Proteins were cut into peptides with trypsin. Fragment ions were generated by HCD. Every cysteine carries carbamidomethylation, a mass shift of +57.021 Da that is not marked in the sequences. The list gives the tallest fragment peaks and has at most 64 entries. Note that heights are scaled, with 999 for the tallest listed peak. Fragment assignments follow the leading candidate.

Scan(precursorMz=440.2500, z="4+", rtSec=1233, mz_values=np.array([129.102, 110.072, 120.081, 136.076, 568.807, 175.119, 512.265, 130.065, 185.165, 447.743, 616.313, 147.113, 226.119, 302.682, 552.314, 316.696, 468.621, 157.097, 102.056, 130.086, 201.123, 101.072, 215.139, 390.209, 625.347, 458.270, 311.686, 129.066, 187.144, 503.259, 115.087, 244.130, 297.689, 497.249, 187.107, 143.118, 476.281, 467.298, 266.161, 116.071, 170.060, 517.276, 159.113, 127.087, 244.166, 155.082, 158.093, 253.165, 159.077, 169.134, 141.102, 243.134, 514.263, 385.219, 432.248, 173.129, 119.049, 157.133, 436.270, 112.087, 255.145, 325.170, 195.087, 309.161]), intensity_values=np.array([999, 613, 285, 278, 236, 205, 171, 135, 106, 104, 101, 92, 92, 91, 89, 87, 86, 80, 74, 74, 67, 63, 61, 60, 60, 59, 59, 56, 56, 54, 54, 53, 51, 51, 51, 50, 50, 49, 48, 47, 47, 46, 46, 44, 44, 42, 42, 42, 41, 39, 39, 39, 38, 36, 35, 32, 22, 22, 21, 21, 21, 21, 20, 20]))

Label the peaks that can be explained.
175.119 y1 +R; 476.281 y4 +TSI; 316.696 y5(2+) +R; 447.743 y7(2+) +FD; 512.265 y8(2+) +E; 568.807 y9(2+) +L; 625.347 y10(2+) +L; 266.161 b2 +HK; 255.145 b4(2+) +DK; 311.686 b5(2+) +L; 158.093 y1-NH3; 458.270 y4-H2O; 503.259 y8-H2O(2+); 302.682 b5-H2O(2+); 102.056 E immonium; 110.072 H immonium; 112.087 R-NH3 immonium; 120.081 F immonium

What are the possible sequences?
HKDKLLEFDRTSIR
Confidence: probable, 90%